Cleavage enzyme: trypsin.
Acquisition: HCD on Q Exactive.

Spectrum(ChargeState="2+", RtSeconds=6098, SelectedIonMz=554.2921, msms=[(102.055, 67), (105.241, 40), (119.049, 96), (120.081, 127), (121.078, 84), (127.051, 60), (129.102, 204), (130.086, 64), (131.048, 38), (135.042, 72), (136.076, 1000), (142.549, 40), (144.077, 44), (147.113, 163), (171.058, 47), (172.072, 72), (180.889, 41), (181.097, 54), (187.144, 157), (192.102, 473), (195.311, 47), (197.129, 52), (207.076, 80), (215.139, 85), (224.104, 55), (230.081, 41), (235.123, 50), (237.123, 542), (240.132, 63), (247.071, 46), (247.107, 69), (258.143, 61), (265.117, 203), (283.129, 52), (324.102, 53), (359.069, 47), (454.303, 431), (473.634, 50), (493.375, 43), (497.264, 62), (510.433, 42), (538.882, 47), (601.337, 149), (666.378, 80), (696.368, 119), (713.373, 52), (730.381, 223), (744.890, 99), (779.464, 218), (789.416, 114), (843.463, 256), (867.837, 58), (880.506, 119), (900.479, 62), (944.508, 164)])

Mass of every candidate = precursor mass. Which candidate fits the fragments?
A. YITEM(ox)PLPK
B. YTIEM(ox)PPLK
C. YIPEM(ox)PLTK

YTIEM(ox)PPLK, option B.

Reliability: 0.99
Fragment assignments: E immonium at 102.055, y1-H2O at 129.102, y1-NH3 at 130.086, Y immonium at 136.076, y1 at 147.113, internal TI-CO at 187.144, internal TI-H2O at 197.129, internal TI at 215.139, a2 at 237.123, b2-H2O at 247.107, b2 at 265.117, y4 at 454.303, y5 at 601.337, y6-CH4SO at 666.378, y6 at 730.381, y7-CH4SO at 779.464, y7 at 843.463, y8 at 944.508